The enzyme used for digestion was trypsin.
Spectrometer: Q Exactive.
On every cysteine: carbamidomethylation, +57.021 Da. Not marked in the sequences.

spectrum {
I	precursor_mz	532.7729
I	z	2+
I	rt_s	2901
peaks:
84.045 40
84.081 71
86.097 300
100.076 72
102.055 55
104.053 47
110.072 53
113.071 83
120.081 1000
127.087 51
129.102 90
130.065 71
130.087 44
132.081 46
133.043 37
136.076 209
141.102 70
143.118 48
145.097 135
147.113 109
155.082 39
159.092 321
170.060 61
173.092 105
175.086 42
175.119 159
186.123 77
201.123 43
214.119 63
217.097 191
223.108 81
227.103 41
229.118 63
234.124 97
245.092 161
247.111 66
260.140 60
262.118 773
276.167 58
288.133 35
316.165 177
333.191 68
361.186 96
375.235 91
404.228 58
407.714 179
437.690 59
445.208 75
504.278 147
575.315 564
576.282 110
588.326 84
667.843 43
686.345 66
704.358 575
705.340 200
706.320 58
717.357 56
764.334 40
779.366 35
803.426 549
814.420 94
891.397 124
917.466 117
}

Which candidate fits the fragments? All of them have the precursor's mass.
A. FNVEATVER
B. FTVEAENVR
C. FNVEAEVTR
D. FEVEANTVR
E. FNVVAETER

C = FNVEAEVTR. The number of matched b and y ions is 8 for A, 3 for B, 10 for C, 3 for D and 6 for E.

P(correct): 0.99
Fragment matches: 84.045 = Imm-E-H2O; 102.055 = Imm-E; 120.081 = Imm-F; 175.119 = y1; 186.123 = int(NV-CO); 201.123 = int(VT); 214.119 = int(NV); 229.118 = int(VE); 234.124 = a2; 245.092 = b2-NH3; 262.118 = b2; 276.167 = y2; 333.191 = a3; 361.186 = b3; 375.235 = y3; 504.278 = y4; 575.315 = y5; 686.345 = y6-H2O; 704.358 = y6; 803.426 = y7; 917.466 = y8